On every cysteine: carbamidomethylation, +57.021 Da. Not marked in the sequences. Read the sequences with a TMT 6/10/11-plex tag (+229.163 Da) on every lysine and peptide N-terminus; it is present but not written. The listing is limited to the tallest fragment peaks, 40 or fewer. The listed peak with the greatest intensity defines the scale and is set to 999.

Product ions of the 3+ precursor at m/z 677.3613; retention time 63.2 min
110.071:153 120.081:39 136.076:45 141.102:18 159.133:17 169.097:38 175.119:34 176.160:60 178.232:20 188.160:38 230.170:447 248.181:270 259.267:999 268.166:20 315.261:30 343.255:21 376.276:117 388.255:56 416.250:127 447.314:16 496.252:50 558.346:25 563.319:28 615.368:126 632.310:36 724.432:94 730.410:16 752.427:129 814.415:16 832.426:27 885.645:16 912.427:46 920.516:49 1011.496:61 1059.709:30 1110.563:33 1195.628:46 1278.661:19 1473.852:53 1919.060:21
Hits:
#1 GTIGGHPAVVAVMDSSFR (confidence 90%)
Elemental formula: C86[13C]4H145N24[15N]O26S; Precursor error: +0.1 ppm; Backbone bonds with an ion: 8 of 17; From protein: Acetyl-coenzyme A carboxylase carboxyl transferase subunit beta (accD, C0SP93); Location: 115-132; Taxon: Bacillus subtilis
Explained peaks:
* 110.07 = H immonium
* 120.08 = F immonium
* 175.12 = y1
* 230.17 = tag ion
* 268.17 = int PAV
* 496.25 = y4
* 558.35 = b4
* 615.37 = b5
* 724.43 = a6
* 752.43 = b6
* 912.43 = y8
* 920.52 = b8
* 1011.50 = y9
* 1110.56 = y10
* 1278.66 = y12

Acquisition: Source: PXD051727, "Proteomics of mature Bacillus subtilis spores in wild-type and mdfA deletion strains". Origin (species): Bacillus subtilis PY79. Sample details: strain: PY79; material: mature spores; extract: high pH reversed-phase peptide fraction; fraction: 6. Digestion of the proteins employed trypsin. Recorded on Orbitrap Fusion.